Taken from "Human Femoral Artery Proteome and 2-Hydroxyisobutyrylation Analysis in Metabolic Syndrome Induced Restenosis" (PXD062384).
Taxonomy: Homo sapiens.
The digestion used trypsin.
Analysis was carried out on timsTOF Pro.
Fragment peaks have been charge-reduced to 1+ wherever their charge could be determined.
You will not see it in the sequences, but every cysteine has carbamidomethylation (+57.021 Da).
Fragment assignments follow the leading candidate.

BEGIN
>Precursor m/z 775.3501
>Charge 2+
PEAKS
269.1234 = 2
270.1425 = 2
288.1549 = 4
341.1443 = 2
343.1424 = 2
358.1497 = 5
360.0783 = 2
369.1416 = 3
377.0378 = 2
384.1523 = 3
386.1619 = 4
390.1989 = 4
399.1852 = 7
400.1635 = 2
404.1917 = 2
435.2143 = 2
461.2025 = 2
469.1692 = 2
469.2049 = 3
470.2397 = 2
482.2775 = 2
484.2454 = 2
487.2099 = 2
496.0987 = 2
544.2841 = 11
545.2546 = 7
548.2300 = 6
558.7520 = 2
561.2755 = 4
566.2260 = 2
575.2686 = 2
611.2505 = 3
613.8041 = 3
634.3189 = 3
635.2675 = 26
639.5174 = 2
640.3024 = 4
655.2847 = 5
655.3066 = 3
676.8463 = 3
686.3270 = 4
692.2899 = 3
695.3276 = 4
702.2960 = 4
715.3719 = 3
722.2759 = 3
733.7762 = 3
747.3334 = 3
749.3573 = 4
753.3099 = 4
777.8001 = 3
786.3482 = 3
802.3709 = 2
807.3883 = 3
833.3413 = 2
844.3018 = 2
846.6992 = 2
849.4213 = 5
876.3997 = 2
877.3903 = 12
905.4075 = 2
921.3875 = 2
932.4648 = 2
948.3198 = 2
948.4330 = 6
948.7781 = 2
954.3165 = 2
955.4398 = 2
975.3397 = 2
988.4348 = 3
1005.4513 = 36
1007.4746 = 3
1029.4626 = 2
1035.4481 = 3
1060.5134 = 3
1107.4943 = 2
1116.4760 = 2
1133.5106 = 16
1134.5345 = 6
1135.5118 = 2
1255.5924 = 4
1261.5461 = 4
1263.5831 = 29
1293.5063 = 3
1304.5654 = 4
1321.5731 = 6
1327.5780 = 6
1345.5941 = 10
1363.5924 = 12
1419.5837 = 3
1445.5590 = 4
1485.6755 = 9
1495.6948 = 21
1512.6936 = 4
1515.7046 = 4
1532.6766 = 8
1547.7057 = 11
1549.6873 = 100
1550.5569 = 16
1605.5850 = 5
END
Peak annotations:
y4: 548.2300
y5: 635.2675
y7: 877.3903
y8: 948.4330
y9: 1005.4513
y10: 1133.5106
y12: 1363.5924
b3: 288.1549
b5: 545.2546
b8: 802.3709
y9-NH3: 988.4348
y10-NH3: 1116.4760
y10-NH3^2+: 558.7520
y12-H2O: 1345.5941
b3-H2O: 270.1425
b4-H2O: 399.1852
b7-H2O: 655.3066
Candidate peptides:
  SVTEQGAELSN[Deamidated]EER [90%]
Modified residues: deamidation on N11
Monoisotopic mass: 1548.6904 Da
Precursor error: -3.0 ppm
Share of listed intensity explained: 27%
From protein: 14-3-3 protein zeta/delta (YWHAZ, P63104)
Position in protein: 28-41
Precursor neutral mass: 1548.686 Da
Order not fixed by the main ion series: S1-V2, N11-R14